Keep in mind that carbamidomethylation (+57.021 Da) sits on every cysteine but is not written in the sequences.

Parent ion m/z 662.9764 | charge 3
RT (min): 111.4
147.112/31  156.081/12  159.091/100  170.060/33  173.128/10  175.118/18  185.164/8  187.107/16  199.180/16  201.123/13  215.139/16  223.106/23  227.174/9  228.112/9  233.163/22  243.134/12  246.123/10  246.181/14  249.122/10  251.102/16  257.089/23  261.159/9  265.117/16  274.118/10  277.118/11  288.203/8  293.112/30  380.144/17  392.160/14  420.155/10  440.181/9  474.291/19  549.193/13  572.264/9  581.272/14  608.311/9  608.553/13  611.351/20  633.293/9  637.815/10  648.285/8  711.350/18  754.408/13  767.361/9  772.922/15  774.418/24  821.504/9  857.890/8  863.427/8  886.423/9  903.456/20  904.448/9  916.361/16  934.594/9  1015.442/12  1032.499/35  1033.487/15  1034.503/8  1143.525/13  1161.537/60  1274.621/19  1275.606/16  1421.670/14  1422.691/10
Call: WSYEFIEEEYHDIVK, probability 0.99
PTMs: none; Precursor mass error: +1.3 ppm; Bond coverage: 11 of 14; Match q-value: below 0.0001; Precursor neutral mass: 1985.907 Da
Peak assignments: y1+ at 147.11, W immonium at 159.09, internal IE-CO at 215.14, internal SY-CO at 223.11, internal FI-CO at 233.16, internal IE at 243.13, a2+ at 246.12, y2+ at 246.18, internal EF-CO at 249.12, internal SY at 251.10, internal FI at 261.16, internal YE-CO at 265.12, b2+ at 274.12, internal EF at 277.12, internal YE at 293.11, internal SYE at 380.14, internal YEF at 440.18, y4+ at 474.29, y9-H2O++ at 572.26, y9++ at 581.27, y5+ at 611.35, y10++ at 637.82, y11++ at 711.35, y12-NH3++ at 767.36, y6+ at 774.42, y7-NH3+ at 886.42, y7+ at 903.46, y8+ at 1032.50, y9-H2O+ at 1143.53, y9+ at 1161.54, y10+ at 1274.62

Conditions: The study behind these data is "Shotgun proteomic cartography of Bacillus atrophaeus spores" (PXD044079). organism=Bacillus atrophaeus ATCC 9372. Recorded for this sample: strain: ATCC 9372; material: spores; extract: SDS-PAGE single band, trypsin digest. Enzyme used for proteolysis: trypsin. The peptides were measured on Q Exactive HF.